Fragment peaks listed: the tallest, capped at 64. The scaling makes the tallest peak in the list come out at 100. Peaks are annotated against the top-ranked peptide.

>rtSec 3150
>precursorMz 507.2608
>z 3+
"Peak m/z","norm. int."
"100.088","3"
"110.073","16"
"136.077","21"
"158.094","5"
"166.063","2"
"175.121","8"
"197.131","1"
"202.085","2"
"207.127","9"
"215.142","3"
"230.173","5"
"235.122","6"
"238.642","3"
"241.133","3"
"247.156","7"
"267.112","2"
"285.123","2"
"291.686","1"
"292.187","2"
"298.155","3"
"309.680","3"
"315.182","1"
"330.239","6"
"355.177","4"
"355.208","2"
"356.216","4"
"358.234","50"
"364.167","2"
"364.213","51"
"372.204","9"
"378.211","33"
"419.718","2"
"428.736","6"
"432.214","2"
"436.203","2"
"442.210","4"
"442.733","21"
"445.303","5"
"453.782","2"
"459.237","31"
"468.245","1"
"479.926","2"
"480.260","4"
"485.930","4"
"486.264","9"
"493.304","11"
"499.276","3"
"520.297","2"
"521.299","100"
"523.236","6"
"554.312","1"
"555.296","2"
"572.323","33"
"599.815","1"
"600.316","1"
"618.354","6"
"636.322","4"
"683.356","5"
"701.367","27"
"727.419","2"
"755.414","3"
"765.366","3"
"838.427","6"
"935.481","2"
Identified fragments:
110.07 imm. H
136.08 imm. Y
158.09 y1-NH3
175.12 y1
202.09 int. SGG
207.13 int. PH-CO
230.17 intact tag
235.12 int. PH
267.11 int. HE
315.18 y3-CH4SO
330.24 a1
358.23 b1
364.17 int. PHE
372.20 y4-CH4SO
378.21 b4^2+
436.20 y4
442.73 b5^2+
459.24 y5-CH4SO
485.93 p-CH4SO^3+
493.30 a2
499.28 b6^2+
521.30 b2
523.24 y5
572.32 y6-CH4SO
599.82 b9^2+
600.32 b9^2+ M+1
618.35 b3
636.32 y6
701.37 y7-CH4SO
727.42 a4
755.41 b4
765.37 y7
838.43 y8-CH4SO
935.48 y9-CH4SO
Candidates:
  [TMT6plex]-QYPHELSGGM[Oxidation]R (confident, 99%)
Calculated mass: 1518.7452 Da
Explained intensity: 76%
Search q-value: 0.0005
Organism: Desulfitobacterium hafniense
Residues whose order the peaks leave open: none

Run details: Organism(s): Desulfitobacterium hafniense DCB-2. The protein sample was treated with trypsin for digestion. Acquisition: HCD on Orbitrap Fusion Lumos.